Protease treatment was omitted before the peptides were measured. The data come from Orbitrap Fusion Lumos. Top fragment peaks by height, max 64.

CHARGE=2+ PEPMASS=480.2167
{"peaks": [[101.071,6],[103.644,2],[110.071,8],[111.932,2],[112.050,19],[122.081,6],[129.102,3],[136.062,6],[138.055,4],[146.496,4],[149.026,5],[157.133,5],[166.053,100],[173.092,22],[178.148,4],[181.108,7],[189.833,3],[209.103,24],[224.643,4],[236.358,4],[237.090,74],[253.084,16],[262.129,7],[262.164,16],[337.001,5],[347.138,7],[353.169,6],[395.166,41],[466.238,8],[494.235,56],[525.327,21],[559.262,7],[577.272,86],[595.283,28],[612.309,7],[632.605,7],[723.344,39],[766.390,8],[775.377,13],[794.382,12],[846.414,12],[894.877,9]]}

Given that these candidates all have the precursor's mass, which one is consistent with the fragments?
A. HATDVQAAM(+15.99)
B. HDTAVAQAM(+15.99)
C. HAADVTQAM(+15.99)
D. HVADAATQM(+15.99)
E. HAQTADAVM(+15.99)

Answer: C

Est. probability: 99%
Fragment annotation:
101.071 → imm. Q
110.071 → imm. H
166.053 → y1
173.092 → y2-CH4SO
181.108 → a2
209.103 → b2
237.090 → y2
262.129 → b3-H2O
347.138 → y3-H2O
353.169 → b7-H2O²⁺
395.166 → b4
466.238 → a5
494.235 → b5
577.272 → b6-H2O
595.283 → b6
723.344 → b7
794.382 → b8